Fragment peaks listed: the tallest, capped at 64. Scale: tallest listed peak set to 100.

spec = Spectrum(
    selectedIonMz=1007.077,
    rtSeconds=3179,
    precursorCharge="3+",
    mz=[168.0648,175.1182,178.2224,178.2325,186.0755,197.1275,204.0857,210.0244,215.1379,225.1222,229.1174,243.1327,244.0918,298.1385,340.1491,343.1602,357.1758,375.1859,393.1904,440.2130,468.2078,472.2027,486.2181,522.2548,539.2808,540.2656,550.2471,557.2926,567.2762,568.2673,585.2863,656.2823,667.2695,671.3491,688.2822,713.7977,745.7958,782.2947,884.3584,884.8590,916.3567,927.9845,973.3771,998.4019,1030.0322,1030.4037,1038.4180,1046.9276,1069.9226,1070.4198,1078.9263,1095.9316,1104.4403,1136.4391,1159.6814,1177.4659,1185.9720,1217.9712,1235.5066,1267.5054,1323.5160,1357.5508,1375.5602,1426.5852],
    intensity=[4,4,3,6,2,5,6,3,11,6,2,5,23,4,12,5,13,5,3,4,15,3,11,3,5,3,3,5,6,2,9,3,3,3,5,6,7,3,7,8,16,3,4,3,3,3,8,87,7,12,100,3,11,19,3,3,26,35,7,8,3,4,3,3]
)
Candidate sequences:
1) ELDQVYDPNNPEDDM[+15.9949]EERYEEMSR (0.70)
2) ELDQVYDPNNPEDDMEERYEEM[+15.9949]SR (0.30)
Localization is not certain.
Peak annotations for the first candidate: y1+ 175.1182, a2+ 215.1379, b2-H2O+ 225.1222, LD internal 229.1174, b2+ 243.1327, DQ internal 244.0918, b3-H2O+ 340.1491, DQV internal 343.1602, LDQ internal 357.1758, y3+ 393.1904, b4-H2O+ 468.2078, b4+ 486.2181, y8++ 550.2471, a5+ 557.2926, b5-H2O+ 567.2762, b5+ 585.2863, y10-CH4SO++ 656.2823, PNNPED internal 667.2695, y10++ 688.2822, y11-CH4SO++ 713.7977, y11++ 745.7958, y14-CH4SO++ 884.3584, y14-CH4SO++ isotope 884.8590, y14++ 916.3567, y15++ 973.3771, y16-CH4SO++ 998.4019, y16++ 1030.4037, y17-CH4SO++ 1046.9276, y17-H2O++ 1069.9226, y17-NH3++ 1070.4198, y17++ 1078.9263, y18-CH4SO++ 1104.4403, y18++ 1136.4391, y19-CH4SO++ 1185.9720, y19++ 1217.9712, y20-CH4SO++ 1235.5066, y20++ 1267.5054, y10-H2O+ 1357.5508, y10+ 1375.5602, y11-CH4SO+ 1426.5852

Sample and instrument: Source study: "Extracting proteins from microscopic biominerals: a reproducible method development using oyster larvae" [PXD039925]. Source organism: Magallana hongkongensis. Digestion protease: trypsin. Tandem mass spectra were obtained on Orbitrap Fusion Lumos by means of HCD fragmentation.